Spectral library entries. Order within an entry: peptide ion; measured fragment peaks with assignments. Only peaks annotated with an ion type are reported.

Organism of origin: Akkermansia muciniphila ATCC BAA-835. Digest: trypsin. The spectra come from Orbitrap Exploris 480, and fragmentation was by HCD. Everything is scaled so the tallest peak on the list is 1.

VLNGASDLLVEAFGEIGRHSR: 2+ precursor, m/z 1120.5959
110.071(0.05) <imm(H)>
120.081(0.06) <imm(F)>
175.119(0.12) <y1>
185.165(0.04) <a2>
213.160(0.05) <b2>
228.134(0.04) <internal LN>
262.151(0.03) <y2>
399.212(0.09) <y3>
565.297(0.05) <y10++>
595.309(0.03) <y5-NH3>
657.318(0.06) <b7>
725.416(0.12) <y6>
735.894(0.04) <y13++>
753.379(0.04) <b8-NH3>
770.406(0.08) <b8>
792.437(1.00) <y14++>
840.945(0.03) <y15-H2O++>
841.442(0.04) <y15-NH3++>
849.945(0.04) <y15++>
883.484(0.05) <b9>
893.467(0.03) <y16++>
894.460(0.05) <y8-NH3>
911.480(0.04) <y8>
957.492(0.07) <y18++>
982.547(0.03) <b10>
1005.998(0.05) <y19-NH3++>
1041.532(0.04) <y9-NH3>
1071.056(0.04) <y20++>
1111.596(0.61) <b11>
1112.082(0.84) <p-NH3++>
1112.570(0.53) <y10-NH3>
1129.585(0.14) <y10>
1241.614(0.09) <y11-NH3>
1258.633(0.05) <y11>
1340.671(0.06) <y12-NH3>
1357.690(0.03) <y12>
1470.763(0.03) <y13>
Probability correct: 99%

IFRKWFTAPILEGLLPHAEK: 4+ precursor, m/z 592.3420
102.055(0.13) <imm(E)>
110.072(0.04) <imm(H)>
120.081(0.09) <imm(F)>
129.102(0.11) <y1-H2O>
147.113(0.06) <y1>
159.093(0.04) <imm(W)>
183.149(0.20) <internal PI-CO>
211.144(0.13) <internal PI>
233.166(0.05) <a2>
235.119(0.13) <internal PH>
243.136(0.04) <internal LE>
291.155(0.21) <y5++>
300.156(0.06) <internal LEG>
324.231(0.05) <internal PIL>
347.193(0.13) <y3>
347.699(0.05) <y6++>
435.200(0.09) <internal WFT>
439.592(0.06) <y12+++>
484.254(0.14) <y4>
488.276(0.06) <y17++++>
516.798(0.05) <b8-H2O++>
525.796(0.17) <b8++>
553.817(0.04) <y10++>
563.293(0.06) <y5-H2O>
565.323(0.05) <b9-H2O++>
574.326(0.17) <b9++>
581.304(1.00) <y5>
621.869(0.05) <b10-H2O++>
623.373(0.04) <internal PILEGL>
630.866(0.44) <b10++>
658.893(0.08) <y12++>
687.407(0.23) <b11++>
694.390(0.23) <y6>
751.933(0.05) <b12++>
771.436(0.07) <b13-H2O++>
780.441(0.36) <b13++>
807.479(0.04) <y7>
836.978(0.08) <b14++>
864.495(0.22) <y8>
975.546(0.04) <y17++>
993.535(0.16) <y9>
1050.591(0.14) <b8>
1106.616(0.09) <y10>
Probability correct: 99%